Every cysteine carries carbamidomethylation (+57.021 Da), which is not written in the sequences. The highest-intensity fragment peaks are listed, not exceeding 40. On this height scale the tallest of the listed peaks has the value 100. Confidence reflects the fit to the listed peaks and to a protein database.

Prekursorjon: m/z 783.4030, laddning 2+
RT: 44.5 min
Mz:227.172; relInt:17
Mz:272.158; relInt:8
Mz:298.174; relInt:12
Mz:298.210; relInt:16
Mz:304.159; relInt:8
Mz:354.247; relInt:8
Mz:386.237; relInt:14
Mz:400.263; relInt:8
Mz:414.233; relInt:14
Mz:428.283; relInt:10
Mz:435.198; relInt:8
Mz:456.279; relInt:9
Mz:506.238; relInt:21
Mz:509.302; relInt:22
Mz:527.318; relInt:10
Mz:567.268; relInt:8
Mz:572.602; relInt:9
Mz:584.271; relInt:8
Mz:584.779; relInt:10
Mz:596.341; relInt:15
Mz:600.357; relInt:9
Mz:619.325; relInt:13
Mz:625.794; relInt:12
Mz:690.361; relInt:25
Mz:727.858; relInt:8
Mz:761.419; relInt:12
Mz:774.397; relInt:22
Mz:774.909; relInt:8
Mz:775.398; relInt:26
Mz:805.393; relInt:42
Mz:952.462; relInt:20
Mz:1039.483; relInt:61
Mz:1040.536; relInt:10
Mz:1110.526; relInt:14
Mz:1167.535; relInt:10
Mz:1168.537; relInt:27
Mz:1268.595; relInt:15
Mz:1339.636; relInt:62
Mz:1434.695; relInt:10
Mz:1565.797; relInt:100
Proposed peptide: LLATGASFDALAMER
Assignment confidence: 0.99
Modifications: none | Formula: C68H112N18O22S | Calculated mass: 1564.7919 Da | Precursor error: -0.3 ppm | Share of listed intensity explained: 76% | Backbone bonds with an ion: 12 of 14 | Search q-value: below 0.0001 | From protein: Parvulin-like PPIase (CCNA_03163, A0A0H3CAX1) | Location: 172-186
Fragment annotation: b2 (227.172) | b3 (298.210) | y2 (304.159) | a5 (428.283) | y3 (435.198) | b5 (456.279) | y4 (506.238) | b6-18 (509.302) | b6 (527.318) | y11^2 (584.271) | b7-18 (596.341) | y5 (619.325) | y12-18^2 (625.794) | y6 (690.361) | b8 (761.419) | p-18^2 (774.397) | y7 (805.393) | y8 (952.462) | y9 (1039.483) | y10 (1110.526) | y11 (1167.535) | y12 (1268.595) | y13 (1339.636) | y14-18 (1434.695) | p (1565.797)

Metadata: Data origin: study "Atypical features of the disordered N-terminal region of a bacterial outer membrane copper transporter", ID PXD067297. organism=Caulobacter vibrioides NA1000. Recorded for this sample: strain: NA1000; medium: PYE. For digestion, trypsin was used. Spectra were acquired on timsTOF Pro.